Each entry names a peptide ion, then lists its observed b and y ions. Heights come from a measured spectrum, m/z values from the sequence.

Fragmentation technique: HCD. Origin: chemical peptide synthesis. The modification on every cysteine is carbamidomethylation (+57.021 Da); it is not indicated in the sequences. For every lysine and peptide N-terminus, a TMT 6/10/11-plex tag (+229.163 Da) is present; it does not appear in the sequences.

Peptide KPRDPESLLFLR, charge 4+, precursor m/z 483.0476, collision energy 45
175.119 / 999 [y1], 280.866 / 190 [b3+++], 288.203 / 228 [y2],
294.218 / 367 [b1++], 319.208 / 455 [b4+++], 342.744 / 51 [b2++],
351.559 / 13 [b5+++], 394.573 / 139 [b6+++], 420.795 / 76 [b3++],
423.584 / 114 [b7+++], 435.271 / 531 [y3], 461.278 / 51 [b8+++],
478.308 / 354 [b4++], 526.834 / 25 [b5++], 548.355 / 468 [y4],
587.428 / 152 [b1], 591.356 / 240 [b6++], 634.872 / 266 [b7++],
661.440 / 126 [y5], 671.878 / 51 [y11++], 691.414 / 101 [b8++],
747.956 / 13 [b9++], 748.472 / 253 [y6], 877.514 / 63 [y7],
955.609 / 13 [b4], 974.567 / 354 [y8], 1089.594 / 13 [y9],
1181.704 / 13 [b6]

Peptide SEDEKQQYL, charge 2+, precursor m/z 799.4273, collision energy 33
132.102 / 20 [y1], 295.165 / 20 [y2], 317.202 / 90 [b1],
446.245 / 130 [b2], 524.290 / 110 [b5++], 561.272 / 549 [b3],
588.319 / 360 [b6++], 652.348 / 999 [b7++], 690.314 / 130 [b4],
733.880 / 809 [b8++], 908.540 / 120 [y5], 1037.583 / 250 [y6],
1047.572 / 40 [b5], 1152.610 / 60 [y7], 1175.631 / 40 [b6],
1281.652 / 60 [y8], 1303.689 / 10 [b7]

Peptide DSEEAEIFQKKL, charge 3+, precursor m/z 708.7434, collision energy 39
345.197 / 899 [b1], 423.812 / 80 [y3++], 432.229 / 220 [b2],
487.842 / 110 [y4++], 489.360 / 519 [y2], 561.272 / 500 [b3],
561.376 / 230 [y5++], 617.918 / 210 [y6++], 682.439 / 50 [y7++],
690.314 / 829 [b4], 717.958 / 150 [y8++], 761.352 / 559 [b5],
818.435 / 120 [b10++], 846.618 / 150 [y3], 890.394 / 999 [b6],
974.676 / 140 [y4], 1003.478 / 380 [b7], 1121.745 / 160 [y5],
1150.547 / 100 [b8], 1234.829 / 70 [y6], 1278.605 / 100 [b9]